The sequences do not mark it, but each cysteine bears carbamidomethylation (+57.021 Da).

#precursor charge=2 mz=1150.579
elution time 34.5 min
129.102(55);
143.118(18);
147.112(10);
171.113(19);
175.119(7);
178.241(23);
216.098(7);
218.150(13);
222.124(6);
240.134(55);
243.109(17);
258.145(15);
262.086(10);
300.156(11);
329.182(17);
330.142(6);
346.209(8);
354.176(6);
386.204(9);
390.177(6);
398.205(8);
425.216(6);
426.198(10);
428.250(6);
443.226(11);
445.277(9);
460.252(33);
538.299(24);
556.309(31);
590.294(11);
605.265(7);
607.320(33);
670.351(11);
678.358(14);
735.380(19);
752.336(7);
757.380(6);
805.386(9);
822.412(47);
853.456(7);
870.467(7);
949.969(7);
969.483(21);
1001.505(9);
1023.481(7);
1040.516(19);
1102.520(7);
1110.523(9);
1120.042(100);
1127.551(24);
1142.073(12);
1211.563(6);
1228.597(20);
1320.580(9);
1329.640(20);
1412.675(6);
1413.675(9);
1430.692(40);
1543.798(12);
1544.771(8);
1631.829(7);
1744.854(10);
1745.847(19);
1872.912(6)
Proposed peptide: GIEKQNSITTTSAFSGAFNQAK [99%]
Formula: C99H158N28O35; Monoisotopic mass: 2299.1444 Da; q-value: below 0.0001; Protein match: GTP cyclohydrolase 1 (folE, A0A0T7ANB3); Location: 160-181; Measured neutral mass: 2299.143 Da; Residues whose order the peaks leave open: G1-I2
Annotated peaks:
y1-H2O 129.102
a2 143.118
y1 147.112
b2 171.113
internal SGA 216.098
y2 218.150
internal EK-H2O 240.134
internal QN 243.109
internal EK 258.145
b3 300.156
y3-NH3 329.182
internal QNS 330.142
y3 346.209
internal EKQ 386.204
internal FNQ 390.177
b4 428.250
y4-NH3 443.226
y4 460.252
b5-H2O 538.299
b5 556.309
y5-NH3 590.294
y5 607.320
b6 670.351
y6 678.358
y7 735.380
b7 757.380
y8-NH3 805.386
y8 822.412
b8 870.467
y9 969.483
y10-NH3 1023.481
y10 1040.516
y11-NH3 1110.523
y11 1127.551
precursor-NH3++ 1142.073
y12-NH3 1211.563
y12 1228.597
y13 1329.640
y14-H2O 1412.675
y14-NH3 1413.675
y14 1430.692
y17 1744.854
y17 isotope 1745.847
y18 1872.912

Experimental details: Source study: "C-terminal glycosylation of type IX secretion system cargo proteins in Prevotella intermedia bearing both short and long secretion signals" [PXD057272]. The sample material stems from Prevotella intermedia ATCC 25611 = DSM 20706. Sample conditions: strain: ATCC 25611; medium: brain-heart infusion and tryptic soy broth with hemin, vitamin K and cysteine; time: 24 h growth. Protein digestion was performed with trypsin. Which instrument? Orbitrap Fusion Lumos.